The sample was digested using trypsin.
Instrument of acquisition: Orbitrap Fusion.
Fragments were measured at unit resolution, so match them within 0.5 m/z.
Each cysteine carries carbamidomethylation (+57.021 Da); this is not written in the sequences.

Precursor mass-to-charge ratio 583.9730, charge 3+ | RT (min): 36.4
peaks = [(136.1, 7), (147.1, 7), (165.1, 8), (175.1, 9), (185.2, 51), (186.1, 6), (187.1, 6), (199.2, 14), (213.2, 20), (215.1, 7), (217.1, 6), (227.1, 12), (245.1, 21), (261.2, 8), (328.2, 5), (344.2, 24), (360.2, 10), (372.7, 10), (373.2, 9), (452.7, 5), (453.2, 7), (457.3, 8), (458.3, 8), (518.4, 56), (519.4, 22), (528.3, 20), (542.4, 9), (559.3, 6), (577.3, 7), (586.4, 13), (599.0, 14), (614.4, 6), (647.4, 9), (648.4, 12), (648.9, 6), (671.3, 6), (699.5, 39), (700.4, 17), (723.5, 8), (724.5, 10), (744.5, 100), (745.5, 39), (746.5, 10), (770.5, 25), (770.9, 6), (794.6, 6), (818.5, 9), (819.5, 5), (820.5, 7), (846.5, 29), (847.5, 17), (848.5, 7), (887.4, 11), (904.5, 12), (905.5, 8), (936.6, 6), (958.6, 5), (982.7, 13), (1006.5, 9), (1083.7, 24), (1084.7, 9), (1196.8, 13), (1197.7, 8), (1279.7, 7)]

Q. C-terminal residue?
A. Arginine (R)

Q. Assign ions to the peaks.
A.
y6: 744.5
y4: 518.4
y6 13C: 745.5
b7: 699.5
b8: 846.5
y4 13C: 519.4
b7 13C: 700.4
b8 13C: 847.5
b6: 586.4
y7: 904.5
y7-NH3: 887.4
y6^2: 372.7
y5: 647.4
b9: 1006.5
y1: 175.1
y7 13C: 905.5
y7^2: 452.7

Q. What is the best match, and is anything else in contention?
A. KLDATGLFCPEPVFR
Reliability: secure

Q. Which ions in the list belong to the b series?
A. b6, b7, b8 and b9.

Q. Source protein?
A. SirA family protein (Nmar_0669, A9A476), residues 8 to 22.